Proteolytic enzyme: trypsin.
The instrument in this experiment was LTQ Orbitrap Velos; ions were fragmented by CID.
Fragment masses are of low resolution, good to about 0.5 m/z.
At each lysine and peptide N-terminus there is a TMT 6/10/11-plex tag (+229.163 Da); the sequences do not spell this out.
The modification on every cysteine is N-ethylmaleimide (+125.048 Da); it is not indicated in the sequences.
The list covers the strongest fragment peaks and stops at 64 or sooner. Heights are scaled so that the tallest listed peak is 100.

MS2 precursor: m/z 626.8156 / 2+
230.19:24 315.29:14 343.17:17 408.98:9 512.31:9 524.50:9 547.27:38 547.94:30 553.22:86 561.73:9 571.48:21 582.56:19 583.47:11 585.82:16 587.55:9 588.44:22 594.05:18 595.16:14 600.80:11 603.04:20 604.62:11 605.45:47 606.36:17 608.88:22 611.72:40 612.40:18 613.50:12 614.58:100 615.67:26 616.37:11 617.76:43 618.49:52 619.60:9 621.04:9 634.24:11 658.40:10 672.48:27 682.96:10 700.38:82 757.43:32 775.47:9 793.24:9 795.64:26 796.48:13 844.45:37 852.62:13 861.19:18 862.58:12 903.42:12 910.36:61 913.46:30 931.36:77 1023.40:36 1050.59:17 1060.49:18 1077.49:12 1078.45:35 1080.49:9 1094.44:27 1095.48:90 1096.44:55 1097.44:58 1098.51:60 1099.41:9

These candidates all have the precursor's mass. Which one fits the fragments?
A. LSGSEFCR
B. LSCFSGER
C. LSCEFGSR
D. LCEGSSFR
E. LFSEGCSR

(D)
Matched b and y fragment ions: 3 for A, 5 for B, 5 for C, 10 for D and 4 for E.

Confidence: 0.99
Fragment matches: 553.22 [y5], 700.38 [b3], 931.36 [b6], 910.36 [y7], 617.76 [precursor-H2O 2+], 844.45 [b5], 1078.45 [b7], 757.43 [b4], 913.46 [b6-H2O], 1060.49 [b7-H2O], 343.17 [b1], 315.29 [a1], 903.42 [a6]